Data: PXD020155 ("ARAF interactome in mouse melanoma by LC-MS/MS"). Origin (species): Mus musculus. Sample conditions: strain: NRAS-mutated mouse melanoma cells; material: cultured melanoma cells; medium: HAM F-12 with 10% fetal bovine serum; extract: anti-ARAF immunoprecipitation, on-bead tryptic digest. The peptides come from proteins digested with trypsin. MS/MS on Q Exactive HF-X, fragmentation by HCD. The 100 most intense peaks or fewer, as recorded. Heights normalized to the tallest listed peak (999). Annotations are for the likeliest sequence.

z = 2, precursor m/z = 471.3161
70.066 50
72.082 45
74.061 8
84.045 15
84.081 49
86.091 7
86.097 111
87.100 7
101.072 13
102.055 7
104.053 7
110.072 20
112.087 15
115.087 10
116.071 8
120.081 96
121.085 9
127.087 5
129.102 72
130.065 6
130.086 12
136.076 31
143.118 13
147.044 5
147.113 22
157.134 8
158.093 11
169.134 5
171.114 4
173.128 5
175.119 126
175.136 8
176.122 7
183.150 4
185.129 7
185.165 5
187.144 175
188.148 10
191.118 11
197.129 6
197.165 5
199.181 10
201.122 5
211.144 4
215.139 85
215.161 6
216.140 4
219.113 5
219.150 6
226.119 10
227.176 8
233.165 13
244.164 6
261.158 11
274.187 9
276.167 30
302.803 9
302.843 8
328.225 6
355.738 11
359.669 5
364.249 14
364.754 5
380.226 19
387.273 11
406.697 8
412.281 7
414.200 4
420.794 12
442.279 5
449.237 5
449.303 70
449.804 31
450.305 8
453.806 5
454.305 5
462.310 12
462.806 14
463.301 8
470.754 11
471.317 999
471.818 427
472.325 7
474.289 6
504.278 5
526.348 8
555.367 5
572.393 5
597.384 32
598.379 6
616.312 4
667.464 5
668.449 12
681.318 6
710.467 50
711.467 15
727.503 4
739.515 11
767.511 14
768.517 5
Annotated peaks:
| m/z | ion |
|---|---|
| 175.119 | y1 |
| 274.187 | y2 |
| 387.273 | y3 |
| 727.503 | y6 |
| 364.249 | y6++ |
| 420.794 | y7++ |
| 215.139 | b2 |
| 328.225 | b3 |
| 555.367 | b5 |
| 668.449 | b6 |
| 767.511 | b7 |
| 158.093 | y1-NH3 |
| 526.348 | y4-NH3 |
| 597.384 | y5-NH3 |
| 710.467 | y6-NH3 |
| 355.738 | y6-NH3++ |
| 412.281 | y7-NH3++ |
| 197.129 | b2-H2O |
| 74.061 | a1 |
| 187.144 | a2 |
| 462.310 | parent-H2O++ |
| 462.806 | parent-NH3++ |
| 471.317 | parent++ |
| 157.134 | int(LA-CO) |
| 185.129 | int(LA) |
| 199.181 | int(LL-CO) |
| 227.176 | int(LL) |
| 72.082 | Imm-V |
| 86.097 | Imm-L/I |
| 112.087 | Imm-R-NH3 |
| 87.100 | Imm-L/I iso1 |
| 176.122 | y1 iso1 |
| 188.148 | a2 iso1 |
| 216.140 | b2 iso1 |
| 364.754 | y6++ iso1 |
| 471.818 | parent++ iso1 |
| 711.467 | y6-NH3 iso1 |
| 768.517 | b7 iso1 |
Possible identities:
1. TLLARLVR | 0.99
Mods: none
Calculated monoisotopic mass: 940.6182 Da
Error: -0.6 ppm
Intensity explained: 73%
Backbone bonds with an ion: 6 of 7
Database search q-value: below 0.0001
Precursor neutral mass: 940.618 Da
Order not fixed by the main ion series: A4-R5